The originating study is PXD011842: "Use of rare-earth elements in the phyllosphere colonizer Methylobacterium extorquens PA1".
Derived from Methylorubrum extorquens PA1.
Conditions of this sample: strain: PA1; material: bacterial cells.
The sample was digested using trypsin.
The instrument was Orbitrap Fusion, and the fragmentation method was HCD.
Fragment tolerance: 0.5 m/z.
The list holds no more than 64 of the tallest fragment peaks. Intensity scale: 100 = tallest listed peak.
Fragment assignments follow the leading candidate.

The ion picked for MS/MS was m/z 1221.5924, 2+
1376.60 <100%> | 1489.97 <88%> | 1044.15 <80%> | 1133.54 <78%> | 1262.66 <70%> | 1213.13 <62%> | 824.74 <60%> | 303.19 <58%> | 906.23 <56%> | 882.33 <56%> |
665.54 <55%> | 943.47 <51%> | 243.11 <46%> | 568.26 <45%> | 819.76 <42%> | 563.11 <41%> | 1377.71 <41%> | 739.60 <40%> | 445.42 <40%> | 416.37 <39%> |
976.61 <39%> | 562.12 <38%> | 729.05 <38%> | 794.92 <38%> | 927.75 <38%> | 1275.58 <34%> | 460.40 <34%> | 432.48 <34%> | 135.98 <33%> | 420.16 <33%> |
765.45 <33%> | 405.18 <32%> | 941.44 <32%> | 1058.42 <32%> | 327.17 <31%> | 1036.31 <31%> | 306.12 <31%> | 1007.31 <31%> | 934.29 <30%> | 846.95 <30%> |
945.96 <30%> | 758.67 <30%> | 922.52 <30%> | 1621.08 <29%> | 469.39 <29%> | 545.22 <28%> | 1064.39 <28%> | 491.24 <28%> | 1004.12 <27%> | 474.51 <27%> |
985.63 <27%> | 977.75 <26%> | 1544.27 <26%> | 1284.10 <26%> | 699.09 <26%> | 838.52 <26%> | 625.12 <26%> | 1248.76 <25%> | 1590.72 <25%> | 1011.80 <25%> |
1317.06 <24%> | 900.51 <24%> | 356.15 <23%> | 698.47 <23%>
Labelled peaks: 303.19 is y2 +RK, 416.37 is y3 +L, 545.22 is y4 +E, 1133.54 is y10, 1262.66 is y11 +E, 1376.60 is y12 +N, 1590.72 is y14 +TL, 1044.15 is y18^2, 243.11 is b3 +GQG, 356.15 is b4 +I, 491.24 is a5, 135.98 is immonium Y, 1377.71 is y12+i
Peptide matches:
1) GQGIYAYVTLNEGEEGTDELRK, 0.90
PTMs: none
Calculated monoisotopic mass: 2441.1710 Da
Mass error: -0.3 ppm
Explained intensity: 26%
Bond coverage: 9 of 21
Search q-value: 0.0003
From protein: Acetyl-coenzyme A synthetase (acsA, A9W5V0)
Location: 555-576
Taxon: Methylorubrum extorquens